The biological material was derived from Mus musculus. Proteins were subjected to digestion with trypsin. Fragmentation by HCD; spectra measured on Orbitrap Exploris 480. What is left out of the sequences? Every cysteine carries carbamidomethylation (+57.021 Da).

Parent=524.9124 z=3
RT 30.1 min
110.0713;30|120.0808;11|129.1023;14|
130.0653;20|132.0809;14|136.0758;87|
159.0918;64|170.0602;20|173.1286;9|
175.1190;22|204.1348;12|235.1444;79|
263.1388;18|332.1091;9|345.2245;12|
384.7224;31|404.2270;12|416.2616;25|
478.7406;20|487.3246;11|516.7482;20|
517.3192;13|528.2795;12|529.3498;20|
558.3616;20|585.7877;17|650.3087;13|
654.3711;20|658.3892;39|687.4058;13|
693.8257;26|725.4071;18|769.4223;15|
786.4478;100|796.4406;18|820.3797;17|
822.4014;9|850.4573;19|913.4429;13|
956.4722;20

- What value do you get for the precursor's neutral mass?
  1571.715 Da [(m/z − 1.00728) × 3].

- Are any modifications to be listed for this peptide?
  The answer is no.

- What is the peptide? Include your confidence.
  WSEDVCAAHLTQR 0.99

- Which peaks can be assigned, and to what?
  - y1 +R, 175.1190
- y3 +TQ, 404.2270
- y5 +HL, 654.3711
- y6 +A, 725.4071
- y7 +A, 796.4406
- y8 +C, 956.4722
- y8++, 478.7406
- y9++ +V, 528.2795
- y10++ +D, 585.7877
- y11++ +E, 650.3087
- y12++ +S, 693.8257
- internal SED, 332.1091
- H immonium, 110.0713
- W immonium, 159.0918
Likely interfering peptide: YVQELAAVR, 2+, precursor 524.80. Ions: b2 263.1388, y3 345.2245, y4 416.2616, y5 529.3498, y6 658.3892, y7 786.4478